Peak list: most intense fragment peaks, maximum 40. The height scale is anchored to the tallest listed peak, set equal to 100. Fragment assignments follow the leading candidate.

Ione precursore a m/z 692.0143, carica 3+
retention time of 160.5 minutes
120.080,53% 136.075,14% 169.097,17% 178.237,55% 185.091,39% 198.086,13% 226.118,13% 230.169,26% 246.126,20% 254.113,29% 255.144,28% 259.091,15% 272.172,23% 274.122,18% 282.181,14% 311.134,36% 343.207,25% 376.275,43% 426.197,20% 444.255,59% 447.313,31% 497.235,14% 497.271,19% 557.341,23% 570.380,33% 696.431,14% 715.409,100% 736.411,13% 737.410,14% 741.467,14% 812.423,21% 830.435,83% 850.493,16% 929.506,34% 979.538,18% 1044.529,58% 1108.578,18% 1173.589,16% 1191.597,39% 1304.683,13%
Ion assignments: y7 = 715.409 | y8 = 830.435 | y4 = 444.255 | y10 = 1044.529 | Imm-F = 120.080 | b2 = 185.091 | y11 = 1191.597 | b4-H2O = 311.134 | y9 = 929.506 | b3-H2O = 254.113 | y2-NH3 = 255.144 | y3 = 343.207 | y5 = 557.341 | y2 = 272.172 | y8-H2O = 812.423 | int(LC[+57.0215]-CO) = 246.126 | b5 = 426.197 | int(LC[+57.0215]) = 274.122 | int(PA) = 169.097 | y11-H2O = 1173.589 | b6 = 497.235 | int(PAL) = 282.181 | y12 = 1304.683 | int(GPA) = 226.118
ID: [+42.0106]-AASGPALC[+57.0215]LFDVDGTLTAPR - 0.99
Modified residues: acetylation on the N-terminus and carbamidomethylation on C8
Elemental formula: C90H144N24O30S
Calculated mass: 2073.0201 Da
Error: +0.5 ppm
Share of listed intensity explained: 69%
Bonds covered: 13 of 19
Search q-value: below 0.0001
Protein: Phosphomannomutase (PMM2, A0ABI7WPV6)
Protein's organism: Felis catus
Measured neutral mass: 2073.021 Da

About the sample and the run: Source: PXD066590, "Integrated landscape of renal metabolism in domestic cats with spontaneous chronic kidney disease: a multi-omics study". Species: Felis catus. Sample conditions: material: kidney cortex. For digestion, trypsin was used. Data were collected on Orbitrap Fusion Lumos.